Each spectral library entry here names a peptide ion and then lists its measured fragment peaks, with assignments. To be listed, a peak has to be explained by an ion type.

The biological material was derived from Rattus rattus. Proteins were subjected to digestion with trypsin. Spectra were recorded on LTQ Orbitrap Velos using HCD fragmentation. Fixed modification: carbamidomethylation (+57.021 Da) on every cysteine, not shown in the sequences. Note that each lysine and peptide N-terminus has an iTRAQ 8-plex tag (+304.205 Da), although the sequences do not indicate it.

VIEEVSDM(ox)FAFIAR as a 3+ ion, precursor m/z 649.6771
  102.055(0.16) = imm. E
  175.119(0.16) = y1
  246.156(0.17) = y2
  305.210(0.17) = whole tag
  350.102(0.12) = internal SDM(ox)
  359.240(0.17) = y3
  404.278(0.69) = b1
  506.308(0.46) = y4
  517.362(0.46) = b2
  577.344(0.51) = y5
  628.342(0.11) = prec-CH4SO+++
  646.405(0.48) = b3
  724.414(0.49) = y6
  775.447(1.00) = b4
  807.450(0.19) = y7-CH4SO
  871.448(0.11) = y7
  874.514(0.27) = b5
  922.476(0.15) = y8-CH4SO
  986.478(0.11) = y8
  1009.511(0.41) = y9-CH4SO
  1073.508(0.25) = y9
  1076.578(0.19) = b7
  1223.606(0.07) = b8
Confidence: 99%

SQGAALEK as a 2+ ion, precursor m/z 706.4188
  101.071(0.17) = imm. Q
  305.208(0.24) = whole tag
  374.232(0.91) = y4-NH3++
  392.241(0.57) = b1
  451.314(0.34) = y1
  502.288(0.15) = b2-H2O
  520.299(0.34) = b2
  559.312(0.15) = b3-H2O
  577.322(1.00) = b3
  620.366(0.53) = a4
  648.360(0.82) = b4
  719.399(0.28) = b5
Confidence: 99%

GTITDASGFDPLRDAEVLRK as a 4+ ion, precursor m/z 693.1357
  305.210(0.06) = whole tag
  362.231(0.12) = b1
  410.289(0.16) = y4++
  445.269(0.10) = b2-H2O
  451.315(0.20) = y1
  463.279(0.20) = b2
  482.272(0.06) = internal DPLR
  500.976(1.00) = y10+++
  510.328(0.19) = y6++
  548.365(0.04) = a3
  567.842(0.06) = y7++
  576.360(0.11) = b3
  660.037(0.17) = y15+++
  682.349(0.08) = internal PLRDAE
  742.447(0.21) = y10-NH3++
  750.961(0.65) = y10++
  774.421(0.05) = b5-H2O
  792.438(0.20) = b5
  863.481(0.06) = b6
  910.516(0.05) = y13++
  954.039(0.06) = y14++
  975.984(0.06) = b16++
  989.556(0.12) = y15++
  1007.524(0.04) = b8
  1019.640(0.05) = y6
  1047.069(0.09) = y16++
  1097.590(0.09) = y17++
  1269.623(0.15) = b10
Confidence: 99%